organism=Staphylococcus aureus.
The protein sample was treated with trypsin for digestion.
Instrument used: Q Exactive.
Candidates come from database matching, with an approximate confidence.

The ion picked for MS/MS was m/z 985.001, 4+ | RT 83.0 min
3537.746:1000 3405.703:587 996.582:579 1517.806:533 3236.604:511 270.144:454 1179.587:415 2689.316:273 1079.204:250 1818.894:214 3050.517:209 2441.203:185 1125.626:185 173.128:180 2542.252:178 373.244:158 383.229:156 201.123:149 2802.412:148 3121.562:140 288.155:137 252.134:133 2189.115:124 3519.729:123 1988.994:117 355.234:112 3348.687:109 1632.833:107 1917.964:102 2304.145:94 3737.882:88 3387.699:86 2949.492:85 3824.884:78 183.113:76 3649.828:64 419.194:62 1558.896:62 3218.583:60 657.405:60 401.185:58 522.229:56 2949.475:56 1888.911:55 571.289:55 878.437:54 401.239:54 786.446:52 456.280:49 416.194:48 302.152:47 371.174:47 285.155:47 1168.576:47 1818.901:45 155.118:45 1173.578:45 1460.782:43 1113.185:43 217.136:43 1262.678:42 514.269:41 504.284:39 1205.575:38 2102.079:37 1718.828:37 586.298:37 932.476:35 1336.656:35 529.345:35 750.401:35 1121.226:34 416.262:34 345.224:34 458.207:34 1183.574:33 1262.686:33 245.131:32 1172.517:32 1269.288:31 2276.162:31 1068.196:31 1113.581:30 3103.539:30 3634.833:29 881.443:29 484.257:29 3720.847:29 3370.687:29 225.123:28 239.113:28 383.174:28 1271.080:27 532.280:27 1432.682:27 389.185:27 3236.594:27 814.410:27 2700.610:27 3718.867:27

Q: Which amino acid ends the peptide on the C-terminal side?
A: R, arginine.

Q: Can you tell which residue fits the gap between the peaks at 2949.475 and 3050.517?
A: A residue mass of 101.048, that of threonine (T), matches the observed gap of 101.042.

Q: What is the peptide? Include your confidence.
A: LSSIMGLNATFIFTHDSIAVGEDGPTHEPIEQLAGLR [firm, 99%]

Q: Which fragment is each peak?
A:
* 3405.703 = y32+
* 996.582 = y9+
* 1517.806 = y14+
* 270.144 = b3-H2O+
* 1179.587 = y33+++
* 2689.316 = y25+
* 1079.204 = y30+++
* 3050.517 = y28+
* 2441.203 = y23+
* 1125.626 = y10+
* 173.128 = a2+
* 2542.252 = y24+
* 373.244 = a4+
* 383.229 = b4-H2O+
* 201.123 = b2+
* 2802.412 = y26+
* 3121.562 = y29+
* 288.155 = b3+
* 2189.115 = y21+
* 3519.729 = y33-NH3+
* 1988.994 = y19+
* 355.234 = internal-LAGL
* 3348.687 = y31+
* 1632.833 = y15+
* 1917.964 = y18+
* 2304.145 = y22+
* 3387.699 = y32-H2O+
* 183.113 = b2-H2O+
* 419.194 = internal-SSIM
* 3218.583 = y30-NH3+
* 657.405 = y6+
* 2949.475 = y27+
* 571.289 = b6-H2O+
* 401.239 = b4+
* 786.446 = y7+
* 416.194 = internal-MGLN
* 302.152 = internal-IMG
* 285.155 = internal-GLN
* 1818.901 = y17+
* 1460.782 = y13+
* 217.136 = internal-IM-CO
* 514.269 = b5-H2O+
* 504.284 = a5+
* 2102.079 = y20+
* 1336.656 = y25-NH3++
* 529.345 = y5+
* 750.401 = y14-H2O++
* 416.262 = y4+
* 345.224 = y3+
* 1262.686 = y11+
* 245.131 = internal-IM
* 3103.539 = y29-H2O+
* 881.443 = y16++
* 239.113 = internal-TH
* 532.280 = b5+
* 389.185 = internal-SIMG
* 814.410 = y23+++
* 3718.867 = y35-H2O+